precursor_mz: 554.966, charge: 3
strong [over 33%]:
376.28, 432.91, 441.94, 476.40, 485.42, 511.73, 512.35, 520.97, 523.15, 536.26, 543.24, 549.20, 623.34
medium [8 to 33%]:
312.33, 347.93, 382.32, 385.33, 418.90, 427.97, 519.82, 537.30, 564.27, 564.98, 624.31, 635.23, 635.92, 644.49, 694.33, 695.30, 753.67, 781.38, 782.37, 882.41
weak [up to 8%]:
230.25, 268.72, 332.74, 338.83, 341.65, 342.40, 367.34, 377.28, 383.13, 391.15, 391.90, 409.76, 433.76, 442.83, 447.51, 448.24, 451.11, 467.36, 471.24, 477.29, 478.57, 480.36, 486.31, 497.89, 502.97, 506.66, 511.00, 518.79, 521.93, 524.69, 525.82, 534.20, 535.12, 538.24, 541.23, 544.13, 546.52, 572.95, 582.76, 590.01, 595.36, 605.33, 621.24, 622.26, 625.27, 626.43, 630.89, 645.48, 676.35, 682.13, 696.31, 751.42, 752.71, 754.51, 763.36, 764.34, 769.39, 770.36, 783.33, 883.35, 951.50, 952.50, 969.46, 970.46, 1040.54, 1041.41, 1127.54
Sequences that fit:
  (tmt)-IHDSSLSASC(cam)K(tmt), 0.99
PTMs: a TMT 6/10/11-plex tag on the N-terminus, carbamidomethylation on C10 and a TMT 6/10/11-plex tag on K11 | Cleavages seen: 8 of 10 | Taxon: Rattus norvegicus | Neutral mass: 1661.876 Da | Peptide ends: one end was not made by the enzyme
Assigned peaks: 312.33 (y3^2); 347.93 (y4^2); 376.28 (y1); 377.28 (y1 iso1); 382.32 (y5-H2O^2); 385.33 (b5^2); 391.15 (y5^2); 432.91 (b6-H2O^2); 441.94 (b6^2); 476.40 (b7-H2O^2); 480.36 (b2); 485.42 (b7^2); 511.73 (b8-H2O^2); 520.97 (b8^2); 536.26 (y2); 537.30 (y2 iso1); 549.20 (p-H2O^3); 564.27 (b9^2); 595.36 (b3); 605.33 (y3-H2O); 623.34 (y3); 624.31 (y3 iso1); 635.23 (b10-H2O^2); 644.49 (b10^2); 676.35 (y4-H2O); 694.33 (y4); 695.30 (y4 iso1); 769.39 (b5); 781.38 (y5); 782.37 (y5 iso1); 882.41 (b6); 883.35 (b6 iso1); 951.50 (b7-H2O); 952.50 (b7-H2O iso1); 969.46 (b7); 1040.54 (b8); 1041.41 (b8 iso1); 1127.54 (b9)

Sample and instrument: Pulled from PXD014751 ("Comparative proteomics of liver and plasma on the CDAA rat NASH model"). The sample was obtained from Rattus norvegicus. Sample conditions: strain: Han Wistar (RjHan:WI); time: 12 weeks on diet; diet: CDAA and CSAA animals mixed in one TMT plex. Protein cleavage by trypsin. Fragmentation was carried out by CID, with Orbitrap Fusion Lumos as the instrument. Fragments were measured at unit resolution, so match them within 0.5 m/z.